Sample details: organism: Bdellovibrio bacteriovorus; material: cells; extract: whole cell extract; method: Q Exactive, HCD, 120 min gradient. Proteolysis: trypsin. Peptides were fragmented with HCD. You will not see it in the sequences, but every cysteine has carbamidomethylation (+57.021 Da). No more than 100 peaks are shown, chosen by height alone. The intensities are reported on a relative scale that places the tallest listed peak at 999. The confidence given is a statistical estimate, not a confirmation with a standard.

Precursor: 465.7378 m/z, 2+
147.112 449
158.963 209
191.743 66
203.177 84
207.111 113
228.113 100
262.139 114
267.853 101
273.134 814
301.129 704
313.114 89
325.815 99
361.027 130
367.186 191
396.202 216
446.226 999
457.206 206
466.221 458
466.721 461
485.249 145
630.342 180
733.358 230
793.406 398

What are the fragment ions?
y1 +K = 147.112, y2 +D = 262.139, y4 +PS = 446.226, y6 +LA = 630.342, y7 +Y = 793.406, b2 +HY = 301.129, b4 +LA = 485.249, b3-H2O = 396.202, a2 = 273.134

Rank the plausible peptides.
1) HYLAPSDK | 99%

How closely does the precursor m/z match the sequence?
Error in ppm: +0.4 (calculated m/z 465.7376).

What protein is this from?
Acyl-coenzyme A dehydrogenase (fadE, Q8X7R2, Escherichia coli), residues 682 to 689.